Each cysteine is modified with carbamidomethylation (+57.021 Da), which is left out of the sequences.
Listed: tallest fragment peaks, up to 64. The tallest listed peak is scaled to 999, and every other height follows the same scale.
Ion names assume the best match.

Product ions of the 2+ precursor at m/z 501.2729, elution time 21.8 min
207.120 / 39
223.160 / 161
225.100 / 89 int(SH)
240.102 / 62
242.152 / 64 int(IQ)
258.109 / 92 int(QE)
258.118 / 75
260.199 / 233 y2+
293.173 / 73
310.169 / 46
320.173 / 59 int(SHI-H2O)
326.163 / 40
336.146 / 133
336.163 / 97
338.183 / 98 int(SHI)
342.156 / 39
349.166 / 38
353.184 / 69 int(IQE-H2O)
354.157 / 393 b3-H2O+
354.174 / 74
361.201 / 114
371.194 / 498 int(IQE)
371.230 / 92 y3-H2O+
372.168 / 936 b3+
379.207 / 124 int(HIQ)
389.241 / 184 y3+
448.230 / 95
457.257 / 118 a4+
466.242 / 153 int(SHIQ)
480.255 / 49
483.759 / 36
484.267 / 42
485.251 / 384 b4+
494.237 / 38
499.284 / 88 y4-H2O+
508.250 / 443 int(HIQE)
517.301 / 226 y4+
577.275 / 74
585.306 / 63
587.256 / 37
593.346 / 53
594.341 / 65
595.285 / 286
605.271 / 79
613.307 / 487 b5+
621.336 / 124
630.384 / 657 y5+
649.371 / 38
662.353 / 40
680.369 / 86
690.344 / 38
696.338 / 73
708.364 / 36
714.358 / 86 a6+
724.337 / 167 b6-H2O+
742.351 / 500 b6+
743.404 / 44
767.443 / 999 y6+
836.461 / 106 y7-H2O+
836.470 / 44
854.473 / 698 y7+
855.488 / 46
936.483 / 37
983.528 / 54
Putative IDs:
1) FSHIQEIK	99%
Mods: none
Molecular formula: C46H72N12O13
Mass error: -2.9 ppm
Cleavages seen: 6 of 7
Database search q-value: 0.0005

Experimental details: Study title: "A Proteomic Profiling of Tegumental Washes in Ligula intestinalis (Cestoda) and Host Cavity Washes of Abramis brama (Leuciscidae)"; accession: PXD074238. Sample details: extract: PBS wash with protease inhibitors. The protease used was trypsin. MS instrument: timsTOF Pro.